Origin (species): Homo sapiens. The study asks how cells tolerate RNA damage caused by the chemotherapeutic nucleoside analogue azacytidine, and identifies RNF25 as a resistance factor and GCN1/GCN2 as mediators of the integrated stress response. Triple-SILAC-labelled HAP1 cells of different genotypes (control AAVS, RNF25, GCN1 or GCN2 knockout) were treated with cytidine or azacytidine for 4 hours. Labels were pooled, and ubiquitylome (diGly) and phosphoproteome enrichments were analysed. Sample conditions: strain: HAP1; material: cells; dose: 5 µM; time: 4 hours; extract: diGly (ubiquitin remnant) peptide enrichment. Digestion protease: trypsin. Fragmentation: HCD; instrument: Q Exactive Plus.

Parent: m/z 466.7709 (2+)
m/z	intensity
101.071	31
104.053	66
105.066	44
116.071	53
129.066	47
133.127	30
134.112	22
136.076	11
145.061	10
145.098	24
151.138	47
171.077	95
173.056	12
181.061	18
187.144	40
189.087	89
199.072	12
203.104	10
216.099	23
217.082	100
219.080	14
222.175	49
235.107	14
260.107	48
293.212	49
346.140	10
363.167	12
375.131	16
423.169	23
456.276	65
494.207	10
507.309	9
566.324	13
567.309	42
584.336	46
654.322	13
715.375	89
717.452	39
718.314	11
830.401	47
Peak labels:
- y1, 151.14
- y4, 507.31
- y6, 717.45
- b2, 216.10
- y1-H2O, 133.13
- y1-NH3, 134.11
- b2-NH3, 199.07
- Imm-Q, 101.07
Putative peptide: SQPLVQEK(+4.03)
Confidence: tentative
Neutral mass: 931.527 Da